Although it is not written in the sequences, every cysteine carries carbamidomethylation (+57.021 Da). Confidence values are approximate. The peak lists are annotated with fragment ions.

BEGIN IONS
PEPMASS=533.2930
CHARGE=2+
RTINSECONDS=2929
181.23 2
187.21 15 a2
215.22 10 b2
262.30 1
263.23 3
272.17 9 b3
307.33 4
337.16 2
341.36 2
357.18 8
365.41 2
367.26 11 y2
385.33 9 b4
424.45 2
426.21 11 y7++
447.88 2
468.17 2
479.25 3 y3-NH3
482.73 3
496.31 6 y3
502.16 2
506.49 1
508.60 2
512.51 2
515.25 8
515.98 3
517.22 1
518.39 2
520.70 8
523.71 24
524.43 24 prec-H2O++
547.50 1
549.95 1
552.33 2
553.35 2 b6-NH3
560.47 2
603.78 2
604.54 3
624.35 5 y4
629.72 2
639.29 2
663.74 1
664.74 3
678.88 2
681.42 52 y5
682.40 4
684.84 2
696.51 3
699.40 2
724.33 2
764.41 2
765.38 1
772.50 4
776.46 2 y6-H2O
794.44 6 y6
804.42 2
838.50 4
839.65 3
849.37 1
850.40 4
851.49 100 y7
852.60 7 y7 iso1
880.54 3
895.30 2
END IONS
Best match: TLGLGQEWR(+6.02) - 0.99
Modified residues: a heavy SILAC label on R9; Share of listed intensity explained: 65%; Bonds covered: 6 of 8; Protein match: Multifunctional procollagen lysine hydroxylase and glycosyltransferase LH3 (Plod3, Q9R0E1); Position in protein: 71-79; Neutral mass: 1064.571 Da

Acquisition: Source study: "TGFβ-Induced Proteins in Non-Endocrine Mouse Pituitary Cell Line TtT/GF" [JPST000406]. Species of origin: Mus musculus. Digestion: trypsin. The experiment used LTQ Orbitrap as its mass spectrometer. Fragment masses are of low resolution, good to about 0.5 m/z.